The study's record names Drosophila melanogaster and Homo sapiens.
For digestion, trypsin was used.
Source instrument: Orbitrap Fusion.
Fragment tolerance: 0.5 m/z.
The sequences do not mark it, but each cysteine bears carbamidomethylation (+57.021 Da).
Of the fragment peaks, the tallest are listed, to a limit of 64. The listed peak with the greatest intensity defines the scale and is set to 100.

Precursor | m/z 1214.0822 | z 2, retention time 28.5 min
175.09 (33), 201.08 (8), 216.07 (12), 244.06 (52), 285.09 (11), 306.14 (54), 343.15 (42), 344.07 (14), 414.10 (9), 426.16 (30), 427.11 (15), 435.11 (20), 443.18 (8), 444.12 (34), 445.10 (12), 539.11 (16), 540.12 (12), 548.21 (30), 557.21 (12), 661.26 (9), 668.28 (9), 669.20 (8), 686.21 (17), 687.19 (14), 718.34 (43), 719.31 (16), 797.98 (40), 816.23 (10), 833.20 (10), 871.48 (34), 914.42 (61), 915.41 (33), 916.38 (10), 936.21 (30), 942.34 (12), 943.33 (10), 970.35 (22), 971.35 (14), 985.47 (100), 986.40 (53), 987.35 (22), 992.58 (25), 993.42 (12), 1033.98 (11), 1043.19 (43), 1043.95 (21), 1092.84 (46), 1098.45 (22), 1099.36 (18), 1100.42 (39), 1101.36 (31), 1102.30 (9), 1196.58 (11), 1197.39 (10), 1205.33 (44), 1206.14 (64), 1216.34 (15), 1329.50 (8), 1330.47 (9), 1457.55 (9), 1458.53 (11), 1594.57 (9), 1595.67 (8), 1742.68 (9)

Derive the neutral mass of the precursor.
Applying (m/z − 1.00728) × 2 yields 2426.150 Da.

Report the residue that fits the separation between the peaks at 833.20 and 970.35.
Gap: 137.15 | Match: histidine (H) | Residue mass: 137.06

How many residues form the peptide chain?
Residue count: 21.

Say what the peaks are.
{"y1": 175.09, "a2": 216.07, "b2": 244.06, "y2": 306.14, "b3": 343.15, "b4-18": 426.16, "y3": 435.11, "b4": 444.12, "b4 M+1": 445.10, "b5-18": 539.11, "y4": 548.21, "b5": 557.21, "y5": 661.26, "b6-18": 668.28, "b6": 686.21, "y6": 718.34, "y6 M+1": 719.31, "y14(2+)": 797.98, "b7-17": 816.23, "b7": 833.20, "y15(2+)": 871.48, "y8": 914.42, "y8 M+1": 915.41, "y16(2+)": 936.21, "a8": 942.34, "b8": 970.35, "b8 M+1": 971.35, "y9": 985.47, "y9 M+1": 986.40, "y17(2+)": 992.58, "y18-18(2+)": 1033.98, "y18(2+)": 1043.19, "y19(2+)": 1092.84, "b9": 1098.45, "b9 M+1": 1099.36, "y10": 1100.42, "y10 M+1": 1101.36, "precursor-18(2+)": 1205.33, "y12": 1329.50, "y13": 1457.55, "y14": 1594.57, "y14 M+1": 1595.67}

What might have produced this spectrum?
{"NEVTLEFHQNDDAPVGLLEMR": 0.99}

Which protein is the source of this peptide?
FACT complex subunit Ssrp1 (Ssrp, Q05344, Drosophila melanogaster), residues 144 to 164.

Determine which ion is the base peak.
For m/z 985.47, the assignment is y9: the last 9 residues (APVGLLEMR), charge 1+.

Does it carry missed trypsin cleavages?
No.